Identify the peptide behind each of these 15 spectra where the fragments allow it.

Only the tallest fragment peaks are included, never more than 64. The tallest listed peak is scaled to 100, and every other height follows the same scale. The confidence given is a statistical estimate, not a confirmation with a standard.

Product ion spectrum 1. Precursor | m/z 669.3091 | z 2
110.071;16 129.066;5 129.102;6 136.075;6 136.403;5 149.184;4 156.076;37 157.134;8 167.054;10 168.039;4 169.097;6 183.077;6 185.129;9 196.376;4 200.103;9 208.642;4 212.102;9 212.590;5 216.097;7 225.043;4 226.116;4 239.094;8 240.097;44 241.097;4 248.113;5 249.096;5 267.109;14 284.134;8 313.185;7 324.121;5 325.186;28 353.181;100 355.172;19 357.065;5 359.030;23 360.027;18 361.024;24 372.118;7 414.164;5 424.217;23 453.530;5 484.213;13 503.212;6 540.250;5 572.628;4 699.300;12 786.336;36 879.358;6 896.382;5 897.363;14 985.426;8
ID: (-17.03)-QQLAQSSQEAQH
Confidence: almost certain, 99%
PTMs: cyclisation to pyroglutamate on the N-terminus
Monoisotopic mass: 1336.6008 Da
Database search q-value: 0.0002
Fragment annotation: 110.071 immonium H, 156.076 y1, 157.134 internal LA-CO, 185.129 internal LA, 200.103 internal AQ, 212.102 a2, 216.097 internal QS, 240.097 b2, 267.109 y2-NH3, 284.134 y2, 313.185 internal QLA, 325.186 a3, 353.181 b3, 355.172 y3, 424.217 b4, 484.213 y4, 699.300 y6, 786.336 y7, 896.382 y8-H2O, 897.363 y8-NH3, 985.426 y9

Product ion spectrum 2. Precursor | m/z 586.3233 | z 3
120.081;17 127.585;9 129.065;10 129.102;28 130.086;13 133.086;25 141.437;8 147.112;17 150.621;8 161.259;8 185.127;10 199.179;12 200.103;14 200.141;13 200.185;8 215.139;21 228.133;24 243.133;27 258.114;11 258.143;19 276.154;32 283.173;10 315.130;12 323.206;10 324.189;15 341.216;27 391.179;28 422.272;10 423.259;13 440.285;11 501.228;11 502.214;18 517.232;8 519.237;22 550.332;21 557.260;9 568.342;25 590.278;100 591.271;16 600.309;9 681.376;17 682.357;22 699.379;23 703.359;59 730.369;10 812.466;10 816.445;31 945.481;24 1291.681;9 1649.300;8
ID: QVLVQMLELLAQDEK
Confidence: almost certain, 99%
PTMs: none
Monoisotopic mass: 1755.9441 Da
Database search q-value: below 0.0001
Fragment annotation: 129.102 y1-H2O, 130.086 y1-NH3, 147.112 y1, 185.127 internal LA, 200.103 internal AQ, 200.141 a2, 215.139 internal LE-CO, 228.133 b2, 243.133 internal LE, 258.143 y2-H2O, 276.154 y2, 315.130 internal AQD, 323.206 b3-H2O, 324.189 b3-NH3, 341.216 b3, 391.179 y3, 422.272 b4-H2O, 423.259 b4-NH3, 440.285 b4, 501.228 y4-H2O, 502.214 y4-NH3, 519.237 y4, 550.332 b5-H2O, 568.342 b5, 590.278 y5, 681.376 b6-H2O, 682.357 b6-NH3, 699.379 b6, 703.359 y6, 812.466 b7, 816.445 y7, 945.481 y8

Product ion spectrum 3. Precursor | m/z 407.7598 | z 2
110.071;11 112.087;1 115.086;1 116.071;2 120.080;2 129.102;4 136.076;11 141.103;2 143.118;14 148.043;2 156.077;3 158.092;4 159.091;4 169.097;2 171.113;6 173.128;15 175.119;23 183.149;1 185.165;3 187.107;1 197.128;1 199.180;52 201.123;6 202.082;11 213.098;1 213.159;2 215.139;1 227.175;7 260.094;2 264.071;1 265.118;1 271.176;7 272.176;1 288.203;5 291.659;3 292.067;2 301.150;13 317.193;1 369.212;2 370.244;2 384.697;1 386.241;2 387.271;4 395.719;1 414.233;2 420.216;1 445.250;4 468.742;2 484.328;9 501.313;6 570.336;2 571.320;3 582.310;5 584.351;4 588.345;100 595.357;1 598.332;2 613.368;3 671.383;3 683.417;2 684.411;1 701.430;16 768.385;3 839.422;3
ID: IISVNLR
Confidence: more likely than not, 80%
Could also be: IISNVLR (less likely, 20%)
The peaks leave doubt about the order of one residue pair.
Fragment annotation (top candidate): 112.087 immonium R-NH3, 158.092 y1-NH3, 169.097 internal SV-H2O, 173.128 internal IS-CO, 175.119 y1, 187.107 internal SV, 199.180 a2, 201.123 internal IS, 227.175 b2, 271.176 y2-NH3, 288.203 y2, 301.150 internal SVN, 414.233 internal ISVN, 501.313 y4, 570.336 y5-H2O, 571.320 y5-NH3, 588.345 y5, 683.417 y6-H2O, 701.430 y6

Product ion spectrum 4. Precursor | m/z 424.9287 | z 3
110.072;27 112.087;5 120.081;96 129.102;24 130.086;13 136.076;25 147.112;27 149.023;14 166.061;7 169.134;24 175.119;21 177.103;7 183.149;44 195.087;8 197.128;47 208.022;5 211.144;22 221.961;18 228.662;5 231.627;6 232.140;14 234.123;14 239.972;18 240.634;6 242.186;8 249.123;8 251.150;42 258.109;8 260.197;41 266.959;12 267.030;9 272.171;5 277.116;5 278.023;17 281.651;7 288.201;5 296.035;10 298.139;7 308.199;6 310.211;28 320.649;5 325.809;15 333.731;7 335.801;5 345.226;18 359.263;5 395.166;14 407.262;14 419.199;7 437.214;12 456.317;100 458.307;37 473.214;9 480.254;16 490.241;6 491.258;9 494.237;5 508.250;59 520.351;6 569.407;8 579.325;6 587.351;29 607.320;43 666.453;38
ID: LHGEAVPLPVLK
Confidence: almost certain, 99%
PTMs: none
Monoisotopic mass: 1271.7602 Da
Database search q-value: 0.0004
Fragment annotation: 110.072 immonium H, 129.102 y1-H2O, 130.086 y1-NH3, 147.112 y1, 228.662 y4++, 242.186 y2-H2O, 251.150 b2, 258.109 internal GEA, 260.197 y2, 310.211 internal VPL, 333.731 y6++, 359.263 y3, 395.166 internal HGEA, 407.262 internal VPLP, 419.199 b4-H2O, 437.214 b4, 456.317 y4, 480.254 a5, 490.241 b5-H2O, 508.250 b5, 520.351 internal PLPVL, 579.325 a6, 607.320 b6, 666.453 y6

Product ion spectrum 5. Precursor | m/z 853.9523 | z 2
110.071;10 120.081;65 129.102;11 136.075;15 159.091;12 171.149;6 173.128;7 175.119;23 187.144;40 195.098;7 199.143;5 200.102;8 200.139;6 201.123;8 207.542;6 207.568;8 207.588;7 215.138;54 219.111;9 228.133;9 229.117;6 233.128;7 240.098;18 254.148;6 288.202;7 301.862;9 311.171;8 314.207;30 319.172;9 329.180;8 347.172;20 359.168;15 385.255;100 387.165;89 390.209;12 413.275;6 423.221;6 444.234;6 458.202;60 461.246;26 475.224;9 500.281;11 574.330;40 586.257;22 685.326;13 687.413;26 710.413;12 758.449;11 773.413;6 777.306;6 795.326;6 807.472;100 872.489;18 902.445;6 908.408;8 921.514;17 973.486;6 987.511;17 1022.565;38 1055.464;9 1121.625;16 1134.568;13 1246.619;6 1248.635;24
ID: (-17.03)-QQFAQVTNPPIDPLR
Confidence: almost certain, 99%
PTMs: cyclisation to pyroglutamate on the N-terminus
Monoisotopic mass: 1705.8788 Da
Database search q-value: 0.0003
Fragment annotation: 120.081 immonium F, 173.128 internal VT-CO, 175.119 y1, 200.102 internal AQ, 200.139 internal QV-CO, 201.123 internal VT, 219.111 internal FA, 228.133 internal QV, 229.117 internal ID, 240.098 b2, 288.202 y2, 311.171 internal QVT-H2O, 329.180 internal QVT, 347.172 internal QFA, 359.168 a3, 385.255 y3, 387.165 b3, 423.221 internal PPID, 458.202 b4, 500.281 y4, 586.257 b5, 685.326 b6, 710.413 y6, 807.472 y7, 921.514 y8, 1022.565 y9, 1121.625 y10

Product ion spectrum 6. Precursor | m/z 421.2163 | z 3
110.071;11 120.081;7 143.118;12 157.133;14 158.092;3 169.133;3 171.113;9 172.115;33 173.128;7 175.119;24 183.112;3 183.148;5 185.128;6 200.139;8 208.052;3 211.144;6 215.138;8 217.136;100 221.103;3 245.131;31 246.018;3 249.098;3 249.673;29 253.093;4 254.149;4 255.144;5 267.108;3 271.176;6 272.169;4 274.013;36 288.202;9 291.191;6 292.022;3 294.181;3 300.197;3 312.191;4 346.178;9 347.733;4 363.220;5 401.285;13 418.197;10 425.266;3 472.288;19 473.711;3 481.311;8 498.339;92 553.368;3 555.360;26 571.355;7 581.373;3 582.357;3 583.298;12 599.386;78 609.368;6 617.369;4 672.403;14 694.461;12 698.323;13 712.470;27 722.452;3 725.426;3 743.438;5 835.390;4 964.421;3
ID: LAIEHDGFFGR
Confidence: highly likely, 90%
PTMs: none
Monoisotopic mass: 1260.6251 Da
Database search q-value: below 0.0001
Fragment annotation: 110.071 immonium H, 120.081 immonium F, 157.133 a2, 158.092 y1-NH3, 175.119 y1, 185.128 b2, 418.197 y7++, 473.711 y8-H2O++, 583.298 y5, 698.323 y6, 835.390 y7, 964.421 y8

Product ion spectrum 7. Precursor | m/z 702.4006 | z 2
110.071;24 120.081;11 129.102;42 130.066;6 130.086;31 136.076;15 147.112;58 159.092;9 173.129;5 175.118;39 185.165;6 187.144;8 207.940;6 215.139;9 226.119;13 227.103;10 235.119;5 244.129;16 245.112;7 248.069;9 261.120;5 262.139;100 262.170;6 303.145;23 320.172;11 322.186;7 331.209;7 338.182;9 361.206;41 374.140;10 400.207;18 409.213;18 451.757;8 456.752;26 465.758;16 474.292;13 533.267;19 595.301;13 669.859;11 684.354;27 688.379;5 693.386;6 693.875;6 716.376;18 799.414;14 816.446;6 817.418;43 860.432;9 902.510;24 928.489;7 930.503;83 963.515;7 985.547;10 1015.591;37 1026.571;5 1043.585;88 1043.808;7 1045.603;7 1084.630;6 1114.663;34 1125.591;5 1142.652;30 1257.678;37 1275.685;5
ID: YRVPAETLLVDK
Confidence: almost certain, 99%
PTMs: none
Monoisotopic mass: 1402.7820 Da
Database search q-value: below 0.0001
Fragment annotation: 129.102 y1-H2O, 130.086 y1-NH3, 136.076 immonium Y, 147.112 y1, 187.144 internal TL-CO, 215.139 internal TL, 244.129 y2-H2O, 245.112 y2-NH3, 262.139 y2, 303.145 b2-NH3, 320.172 b2, 361.206 y3, 400.207 b7-H2O++, 409.213 b7++, 456.752 b8-H2O++, 465.758 b8++, 474.292 y4, 688.379 a6, 693.386 parent-H2O++, 693.875 parent-NH3++, 716.376 b6, 799.414 b7-H2O, 817.418 b7, 902.510 a8, 930.503 b8, 985.547 y9, 1015.591 a9, 1026.571 b9-NH3, 1043.585 b9, 1084.630 y10, 1114.663 a10, 1142.652 b10, 1257.678 b11

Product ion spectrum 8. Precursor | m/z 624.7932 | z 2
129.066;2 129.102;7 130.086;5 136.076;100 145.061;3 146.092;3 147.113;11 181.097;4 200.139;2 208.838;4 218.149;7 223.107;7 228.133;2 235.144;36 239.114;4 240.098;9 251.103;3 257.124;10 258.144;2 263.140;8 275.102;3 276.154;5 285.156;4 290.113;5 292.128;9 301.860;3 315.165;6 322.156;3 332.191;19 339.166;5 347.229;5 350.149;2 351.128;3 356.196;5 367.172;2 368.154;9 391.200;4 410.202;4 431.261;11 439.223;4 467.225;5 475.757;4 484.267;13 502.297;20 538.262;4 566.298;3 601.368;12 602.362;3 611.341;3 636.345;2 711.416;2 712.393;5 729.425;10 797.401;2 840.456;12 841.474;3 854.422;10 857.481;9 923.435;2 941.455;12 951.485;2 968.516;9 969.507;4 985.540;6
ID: GSYSGGETYTVK
Confidence: almost certain, 99%
PTMs: none
Monoisotopic mass: 1247.5670 Da
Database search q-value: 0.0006
Fragment annotation: 129.102 y1-H2O, 130.086 y1-NH3, 136.076 immonium Y, 145.061 b2, 147.113 y1, 290.113 b3-H2O, 347.229 y3, 611.341 y5, 797.401 y7, 854.422 y8, 923.435 y9-H2O, 941.455 y9

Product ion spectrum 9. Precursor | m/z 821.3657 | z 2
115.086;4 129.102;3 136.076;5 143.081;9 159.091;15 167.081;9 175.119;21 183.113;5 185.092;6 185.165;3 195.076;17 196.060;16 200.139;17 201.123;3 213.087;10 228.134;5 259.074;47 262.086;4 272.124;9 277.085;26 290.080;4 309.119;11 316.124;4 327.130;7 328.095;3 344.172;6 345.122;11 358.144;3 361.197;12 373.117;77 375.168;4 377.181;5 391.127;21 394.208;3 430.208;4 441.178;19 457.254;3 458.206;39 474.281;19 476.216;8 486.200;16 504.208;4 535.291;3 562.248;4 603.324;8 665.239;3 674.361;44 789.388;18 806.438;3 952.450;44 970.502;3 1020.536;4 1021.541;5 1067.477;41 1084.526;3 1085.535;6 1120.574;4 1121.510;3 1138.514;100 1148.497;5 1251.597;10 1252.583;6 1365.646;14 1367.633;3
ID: EM(+15.99)NIADYDAELWR
Confidence: almost certain, 99%
PTMs: oxidation on M2
Monoisotopic mass: 1640.7141 Da
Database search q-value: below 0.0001
Fragment annotation: 136.076 immonium Y, 159.091 immonium W, 175.119 y1, 200.139 internal NI-CO, 213.087 b2-CH4SO, 228.134 internal NI, 259.074 b2-H2O, 262.086 internal M(+15.99)N, 277.085 b2, 327.130 b3-CH4SO, 344.172 y2-NH3, 361.197 y2, 373.117 b3-H2O, 375.168 internal M(+15.99)NI, 391.127 b3, 457.254 y3-NH3, 474.281 y3, 476.216 a4, 486.200 b4-H2O, 504.208 b4, 603.324 y4, 674.361 y5, 789.388 y6, 952.450 y7, 1067.477 y8, 1138.514 y9, 1251.597 y10, 1365.646 y11

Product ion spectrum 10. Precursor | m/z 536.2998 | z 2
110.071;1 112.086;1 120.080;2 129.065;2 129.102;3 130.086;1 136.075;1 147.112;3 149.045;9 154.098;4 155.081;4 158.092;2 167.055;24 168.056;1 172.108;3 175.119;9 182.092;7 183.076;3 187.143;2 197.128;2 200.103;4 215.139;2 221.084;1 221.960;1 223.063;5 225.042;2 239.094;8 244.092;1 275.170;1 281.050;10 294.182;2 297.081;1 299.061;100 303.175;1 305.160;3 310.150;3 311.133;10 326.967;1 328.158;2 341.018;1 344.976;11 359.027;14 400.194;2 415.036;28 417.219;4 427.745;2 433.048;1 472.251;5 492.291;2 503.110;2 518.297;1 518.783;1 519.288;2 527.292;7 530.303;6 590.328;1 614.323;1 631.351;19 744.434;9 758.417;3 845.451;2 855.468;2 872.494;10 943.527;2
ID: QAQITLNQR
Confidence: almost certain, 99%
PTMs: none
Monoisotopic mass: 1070.5833 Da
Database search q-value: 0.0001
Fragment annotation: 112.086 immonium R-NH3, 158.092 y1-NH3, 172.108 a2, 175.119 y1, 182.092 b2-H2O, 183.076 b2-NH3, 200.103 b2, 303.175 y2, 310.150 b3-H2O, 311.133 b3-NH3, 328.158 b3, 400.194 y3-NH3, 417.219 y3, 427.745 y7-H2O++, 527.292 parent-H2O++, 530.303 y4, 614.323 y5-NH3, 631.351 y5, 744.434 y6, 855.468 y7-NH3, 872.494 y7, 943.527 y8

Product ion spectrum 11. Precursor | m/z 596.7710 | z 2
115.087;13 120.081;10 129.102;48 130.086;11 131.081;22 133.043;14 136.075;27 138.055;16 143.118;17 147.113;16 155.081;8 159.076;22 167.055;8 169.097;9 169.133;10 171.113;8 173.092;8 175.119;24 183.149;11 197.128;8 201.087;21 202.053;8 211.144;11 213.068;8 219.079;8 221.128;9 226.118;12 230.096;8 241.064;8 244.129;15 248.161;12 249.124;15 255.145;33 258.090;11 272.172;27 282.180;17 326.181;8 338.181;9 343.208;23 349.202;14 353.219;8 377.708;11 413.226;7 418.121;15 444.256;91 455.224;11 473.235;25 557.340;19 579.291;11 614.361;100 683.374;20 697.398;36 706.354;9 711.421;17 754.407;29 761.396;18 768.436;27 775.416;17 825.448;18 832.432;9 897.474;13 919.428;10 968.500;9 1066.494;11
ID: C(+57.02)PC(+57.02)PVWM(+15.99)VK
Confidence: highly likely, 90%
PTMs: carbamidomethylation on C1, carbamidomethylation on C3 and oxidation on M7
Monoisotopic mass: 1191.5239 Da
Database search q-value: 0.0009
Fragment annotation: 129.102 y1-H2O, 130.086 y1-NH3, 133.043 a1, 147.113 y1, 230.096 a2, 258.090 b2, 418.121 b3, 579.291 y4, 614.361 y5-CH4SO, 711.421 y6-CH4SO, 775.416 y6, 968.500 y8-CH4SO

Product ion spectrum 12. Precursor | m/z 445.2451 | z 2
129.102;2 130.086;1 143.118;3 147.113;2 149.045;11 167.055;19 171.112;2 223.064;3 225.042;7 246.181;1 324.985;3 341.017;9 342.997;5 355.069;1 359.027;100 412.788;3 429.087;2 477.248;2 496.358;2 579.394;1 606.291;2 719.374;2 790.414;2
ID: GLLEAC(+57.02)VK
Confidence: highly likely, 90%
PTMs: carbamidomethylation on C6
Monoisotopic mass: 888.4739 Da
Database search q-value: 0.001
Organism: Verticillium dahliae
Fragment annotation: 129.102 y1-H2O, 130.086 y1-NH3, 143.118 a2, 147.113 y1, 171.112 b2, 246.181 y2, 477.248 y4, 606.291 y5, 719.374 y6

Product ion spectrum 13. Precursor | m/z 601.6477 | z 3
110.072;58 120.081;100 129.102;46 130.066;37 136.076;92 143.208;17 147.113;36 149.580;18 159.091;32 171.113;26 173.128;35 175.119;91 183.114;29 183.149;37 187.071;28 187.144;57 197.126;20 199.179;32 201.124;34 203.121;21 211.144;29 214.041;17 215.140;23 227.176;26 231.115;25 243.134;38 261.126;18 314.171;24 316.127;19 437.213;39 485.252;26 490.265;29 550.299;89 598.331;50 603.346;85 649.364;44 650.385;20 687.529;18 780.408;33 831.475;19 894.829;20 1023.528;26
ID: YIAHLPAAGEMVLFDR
Confidence: highly likely, 90%
PTMs: none
Monoisotopic mass: 1801.9185 Da
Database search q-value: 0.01
Fragment annotation: 110.072 immonium H, 120.081 immonium F, 136.076 immonium Y, 175.119 y1, 183.149 internal LP-CO, 187.071 internal GE, 203.121 internal MV-CO, 211.144 internal LP, 231.115 internal MV, 437.213 y3, 485.252 b4, 550.299 y4, 598.331 b5, 649.364 y5, 780.408 y6, 1023.528 b10

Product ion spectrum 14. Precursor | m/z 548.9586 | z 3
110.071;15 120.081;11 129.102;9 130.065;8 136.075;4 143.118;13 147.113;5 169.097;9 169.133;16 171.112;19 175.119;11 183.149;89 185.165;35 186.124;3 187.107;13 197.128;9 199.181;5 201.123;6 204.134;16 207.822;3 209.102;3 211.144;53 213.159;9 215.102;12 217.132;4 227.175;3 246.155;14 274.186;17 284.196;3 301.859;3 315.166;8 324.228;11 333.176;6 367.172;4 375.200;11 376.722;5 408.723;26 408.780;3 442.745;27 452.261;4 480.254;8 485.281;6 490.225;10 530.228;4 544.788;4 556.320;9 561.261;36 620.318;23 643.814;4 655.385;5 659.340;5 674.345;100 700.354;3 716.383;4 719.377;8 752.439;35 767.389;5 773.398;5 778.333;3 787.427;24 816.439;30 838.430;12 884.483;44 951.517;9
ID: VDIGTAHIAGYTLEGK
Confidence: highly likely, 90%
PTMs: none
Monoisotopic mass: 1643.8519 Da
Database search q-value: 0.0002
Fragment annotation: 110.071 immonium H, 129.102 y1-H2O, 136.075 immonium Y, 147.113 y1, 186.124 y2-H2O, 187.107 a2, 204.134 y2, 215.102 b2, 315.166 y3-H2O, 333.176 y3, 375.200 y7-H2O++, 544.788 y10++, 659.340 y13++, 767.389 y7, 773.398 y15++, 838.430 y8, 951.517 y9

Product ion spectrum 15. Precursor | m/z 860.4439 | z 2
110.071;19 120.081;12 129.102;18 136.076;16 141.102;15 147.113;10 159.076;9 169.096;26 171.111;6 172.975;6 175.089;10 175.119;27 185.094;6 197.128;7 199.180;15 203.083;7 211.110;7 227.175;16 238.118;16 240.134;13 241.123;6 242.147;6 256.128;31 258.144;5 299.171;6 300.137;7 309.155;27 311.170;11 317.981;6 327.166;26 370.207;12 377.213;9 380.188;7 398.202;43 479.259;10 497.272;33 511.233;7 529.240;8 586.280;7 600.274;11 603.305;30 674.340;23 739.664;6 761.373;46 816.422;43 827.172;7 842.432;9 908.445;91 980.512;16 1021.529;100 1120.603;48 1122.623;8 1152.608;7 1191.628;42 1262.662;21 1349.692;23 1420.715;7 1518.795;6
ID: MAPASAAVIFSAPETTR
Confidence: almost certain, 99%
PTMs: none
Monoisotopic mass: 1718.8662 Da
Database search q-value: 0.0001
Fragment annotation: 120.081 immonium F, 141.102 internal AP-CO, 159.076 internal AS, 169.096 internal AP, 171.111 internal AV, 175.089 a2, 175.119 y1, 203.083 b2, 238.118 internal PAS-H2O, 240.134 internal APA, 242.147 internal AAV, 256.128 internal PAS, 300.137 b3, 327.166 internal APAS, 377.213 y3, 398.202 internal PASAA, 497.272 internal PASAAV, 511.233 b6-H2O, 529.240 b6, 586.280 y5-NH3, 600.274 b7, 603.305 y5, 674.340 y6, 761.373 y7, 908.445 y8, 1021.529 y9, 1120.603 y10, 1191.628 y11, 1262.662 y12, 1349.692 y13, 1420.715 y14

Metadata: Digestion of the proteins employed trypsin. Note that the data were acquired on Q Exactive with HCD fragmentation.